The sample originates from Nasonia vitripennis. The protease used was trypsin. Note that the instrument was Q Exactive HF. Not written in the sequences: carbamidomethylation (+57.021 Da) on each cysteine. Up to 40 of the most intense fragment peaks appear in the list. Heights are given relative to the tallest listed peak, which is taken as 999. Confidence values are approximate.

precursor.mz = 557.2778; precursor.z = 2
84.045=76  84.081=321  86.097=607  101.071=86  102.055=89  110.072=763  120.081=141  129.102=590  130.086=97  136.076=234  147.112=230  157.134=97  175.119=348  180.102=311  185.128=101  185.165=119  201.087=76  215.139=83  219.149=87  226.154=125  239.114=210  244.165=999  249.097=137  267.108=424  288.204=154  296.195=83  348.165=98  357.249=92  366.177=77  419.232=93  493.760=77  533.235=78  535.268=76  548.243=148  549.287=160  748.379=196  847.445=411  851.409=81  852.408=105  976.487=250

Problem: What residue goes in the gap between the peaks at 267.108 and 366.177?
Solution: Gap: 99.069 | Match: valine (V) | Residue mass: 99.068

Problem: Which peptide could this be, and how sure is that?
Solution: {"HEVNVSCIR": "near certain"}

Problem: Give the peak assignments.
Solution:
* 175.119 = y1+ +R
* 288.204 = y2+ +I
* 535.268 = y4+ +SC
* 748.379 = y6+ +NV
* 847.445 = y7+ +V
* 976.487 = y8+ +E
* 267.108 = b2+ +HE
* 366.177 = b3+ +V
* 249.097 = b2-H2O+
* 348.165 = b3-H2O+
* 239.114 = a2+
* 84.045 = imm. E-H2O
* 86.097 = imm. L/I
* 102.055 = imm. E
* 110.072 = imm. H

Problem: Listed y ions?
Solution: y1, y2, y4, y6, y7 and y8.